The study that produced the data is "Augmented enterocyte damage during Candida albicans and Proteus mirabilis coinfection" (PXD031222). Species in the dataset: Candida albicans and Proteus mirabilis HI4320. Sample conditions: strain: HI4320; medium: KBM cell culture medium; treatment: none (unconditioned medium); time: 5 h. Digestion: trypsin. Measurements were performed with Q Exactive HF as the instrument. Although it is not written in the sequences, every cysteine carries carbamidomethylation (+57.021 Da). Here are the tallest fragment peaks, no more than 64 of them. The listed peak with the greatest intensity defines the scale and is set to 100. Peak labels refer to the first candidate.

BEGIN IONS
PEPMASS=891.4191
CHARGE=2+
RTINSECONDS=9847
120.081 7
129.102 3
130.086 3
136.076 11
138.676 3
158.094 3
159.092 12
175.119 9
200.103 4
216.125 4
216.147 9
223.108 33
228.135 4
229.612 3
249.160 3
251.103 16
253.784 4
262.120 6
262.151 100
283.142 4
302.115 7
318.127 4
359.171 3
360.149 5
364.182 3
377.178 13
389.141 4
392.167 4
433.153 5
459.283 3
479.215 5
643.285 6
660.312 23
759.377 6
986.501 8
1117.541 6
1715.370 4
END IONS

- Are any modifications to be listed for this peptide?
  Yes, record deamidation on N12.

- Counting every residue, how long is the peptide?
  14 residues long.

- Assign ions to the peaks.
  136.076 (immonium Y), 158.094 (y1-NH3+), 159.092 (immonium W), 175.119 (y1+), 223.108 (a2+), 228.135 (VQ internal), 251.103 (b2+), 262.151 (y2+), 302.115 (DW internal), 318.127 (WM internal), 359.171 (y3-H2O+), 360.149 (y3-NH3+), 364.182 (b3+), 377.178 (y3+), 433.153 (DWM internal), 479.215 (b4+), 643.285 (y5-NH3+), 660.312 (y5+), 759.377 (y6+), 986.501 (y8+), 1117.541 (y9+)

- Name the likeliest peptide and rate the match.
  SYIDWMVQVPWN(+0.98)SR (confident)

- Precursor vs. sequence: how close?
  Referenced to the computed m/z of 891.4194, the error is -0.4 ppm.